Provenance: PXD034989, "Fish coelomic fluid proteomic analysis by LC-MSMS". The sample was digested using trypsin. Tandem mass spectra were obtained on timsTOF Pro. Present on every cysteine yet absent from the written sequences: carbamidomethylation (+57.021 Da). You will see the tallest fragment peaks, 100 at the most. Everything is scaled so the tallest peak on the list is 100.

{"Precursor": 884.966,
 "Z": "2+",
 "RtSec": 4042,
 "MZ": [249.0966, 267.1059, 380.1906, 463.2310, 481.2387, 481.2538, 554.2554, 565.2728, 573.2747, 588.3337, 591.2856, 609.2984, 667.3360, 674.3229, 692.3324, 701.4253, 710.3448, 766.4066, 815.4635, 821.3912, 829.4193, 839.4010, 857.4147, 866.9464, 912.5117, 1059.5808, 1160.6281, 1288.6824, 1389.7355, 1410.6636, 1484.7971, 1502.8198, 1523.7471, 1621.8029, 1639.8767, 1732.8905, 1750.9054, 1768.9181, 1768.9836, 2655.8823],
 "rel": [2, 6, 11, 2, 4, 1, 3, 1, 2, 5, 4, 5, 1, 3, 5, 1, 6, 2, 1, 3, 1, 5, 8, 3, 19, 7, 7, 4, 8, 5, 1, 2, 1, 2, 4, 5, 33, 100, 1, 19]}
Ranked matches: {"EHITQTFPNINDLVK": "near certain"}
PTMs: none
Elemental formula: C79H125N21O25
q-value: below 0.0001
Precursor neutral mass: 1767.917 Da
Assigned peaks: 588.3337 (y5), 815.4635 (y7), 912.5117 (y8), 1059.5808 (y9), 1160.6281 (y10), 1288.6824 (y11), 1389.7355 (y12), 1502.8198 (y13), 1639.8767 (y14), 267.1059 (b2), 380.1906 (b3), 481.2387 (b4), 609.2984 (b5), 710.3448 (b6), 857.4147 (b7), 1410.6636 (b12), 1523.7471 (b13), 1484.7971 (y13-H2O), 249.0966 (b2-H2O), 463.2310 (b4-H2O), 591.2856 (b5-H2O), 692.3324 (b6-H2O), 839.4010 (b7-H2O), 829.4193 (a7), 1768.9181 (precursor), 554.2554 (int PNIND), 667.3360 (int PNINDL)